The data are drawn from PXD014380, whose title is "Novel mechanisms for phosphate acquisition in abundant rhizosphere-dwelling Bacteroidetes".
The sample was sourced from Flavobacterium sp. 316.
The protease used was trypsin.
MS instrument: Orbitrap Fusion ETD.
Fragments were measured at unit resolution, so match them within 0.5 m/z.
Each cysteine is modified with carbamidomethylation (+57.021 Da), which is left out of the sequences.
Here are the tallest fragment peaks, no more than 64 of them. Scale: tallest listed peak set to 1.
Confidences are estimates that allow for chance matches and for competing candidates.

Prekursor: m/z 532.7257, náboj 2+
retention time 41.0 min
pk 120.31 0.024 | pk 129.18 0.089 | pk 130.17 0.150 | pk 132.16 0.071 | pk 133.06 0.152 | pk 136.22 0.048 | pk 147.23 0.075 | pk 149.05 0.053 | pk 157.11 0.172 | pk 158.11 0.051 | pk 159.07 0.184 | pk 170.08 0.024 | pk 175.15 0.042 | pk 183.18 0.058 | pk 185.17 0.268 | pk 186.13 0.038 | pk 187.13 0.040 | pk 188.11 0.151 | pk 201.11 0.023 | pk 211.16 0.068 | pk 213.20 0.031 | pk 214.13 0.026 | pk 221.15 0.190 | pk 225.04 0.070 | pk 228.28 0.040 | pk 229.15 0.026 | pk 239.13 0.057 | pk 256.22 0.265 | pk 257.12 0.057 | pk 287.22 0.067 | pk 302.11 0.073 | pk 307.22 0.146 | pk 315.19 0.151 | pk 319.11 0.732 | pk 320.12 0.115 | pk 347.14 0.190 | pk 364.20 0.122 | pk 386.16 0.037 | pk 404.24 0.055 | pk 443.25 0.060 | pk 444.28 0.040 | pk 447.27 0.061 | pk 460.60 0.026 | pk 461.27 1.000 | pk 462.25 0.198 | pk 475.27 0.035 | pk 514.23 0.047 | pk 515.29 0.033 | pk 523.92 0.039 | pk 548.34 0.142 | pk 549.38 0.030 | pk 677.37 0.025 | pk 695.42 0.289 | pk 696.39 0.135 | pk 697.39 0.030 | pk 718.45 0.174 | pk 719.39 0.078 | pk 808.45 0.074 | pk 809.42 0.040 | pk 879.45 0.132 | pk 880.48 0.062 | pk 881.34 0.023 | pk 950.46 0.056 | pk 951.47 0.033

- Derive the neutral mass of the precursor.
  Using (m/z − 1.00728) × 2, the mass is 1063.437 Da.

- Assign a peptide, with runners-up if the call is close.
  CWWAPGCK (0.99)

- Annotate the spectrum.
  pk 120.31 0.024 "n/a" | pk 129.18 0.089 "y1-H2O+" | pk 130.17 0.150 "y1-NH3+" | pk 132.16 0.071 "n/a" | pk 133.06 0.152 "a1+" | pk 136.22 0.048 "n/a" | pk 147.23 0.075 "y1+" | pk 149.05 0.053 "n/a" | pk 157.11 0.172 "n/a" | pk 158.11 0.051 "n/a" | pk 159.07 0.184 "imm. W" | pk 170.08 0.024 "n/a" | pk 175.15 0.042 "n/a" | pk 183.18 0.058 "n/a" | pk 185.17 0.268 "n/a" | pk 186.13 0.038 "n/a" | pk 187.13 0.040 "n/a" | pk 188.11 0.151 "n/a" | pk 201.11 0.023 "n/a" | pk 211.16 0.068 "n/a" | pk 213.20 0.031 "n/a" | pk 214.13 0.026 "n/a" | pk 221.15 0.190 "n/a" | pk 225.04 0.070 "n/a" | pk 228.28 0.040 "n/a" | pk 229.15 0.026 "n/a" | pk 239.13 0.057 "n/a" | pk 256.22 0.265 "n/a" | pk 257.12 0.057 "n/a" | pk 287.22 0.067 "n/a" | pk 302.11 0.073 "n/a" | pk 307.22 0.146 "y2+" | pk 315.19 0.151 "n/a" | pk 319.11 0.732 "a2+" | pk 320.12 0.115 "n/a" | pk 347.14 0.190 "b2+" | pk 364.20 0.122 "y3+" | pk 386.16 0.037 "n/a" | pk 404.24 0.055 "n/a" | pk 443.25 0.060 "y4-H2O+" | pk 444.28 0.040 "n/a" | pk 447.27 0.061 "n/a" | pk 460.60 0.026 "n/a" | pk 461.27 1.000 "y4+" | pk 462.25 0.198 "y4+ iso1" | pk 475.27 0.035 "n/a" | pk 514.23 0.047 "n/a" | pk 515.29 0.033 "n/a" | pk 523.92 0.039 "precursor-H2O++" | pk 548.34 0.142 "n/a" | pk 549.38 0.030 "n/a" | pk 677.37 0.025 "n/a" | pk 695.42 0.289 "n/a" | pk 696.39 0.135 "n/a" | pk 697.39 0.030 "n/a" | pk 718.45 0.174 "y6+" | pk 719.39 0.078 "y6+ iso1" | pk 808.45 0.074 "n/a" | pk 809.42 0.040 "n/a" | pk 879.45 0.132 "n/a" | pk 880.48 0.062 "n/a" | pk 881.34 0.023 "n/a" | pk 950.46 0.056 "n/a" | pk 951.47 0.033 "n/a"

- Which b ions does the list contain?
  b2.

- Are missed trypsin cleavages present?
  No.

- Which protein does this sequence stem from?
  Pectate lyase (SAMN02927916_1365, A0ABY0LHB7, Flavobacterium anhuiense), residues 252 to 259; it is shared, with other genes numbering 2.

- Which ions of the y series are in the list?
  y1, y2, y3, y4 and y6.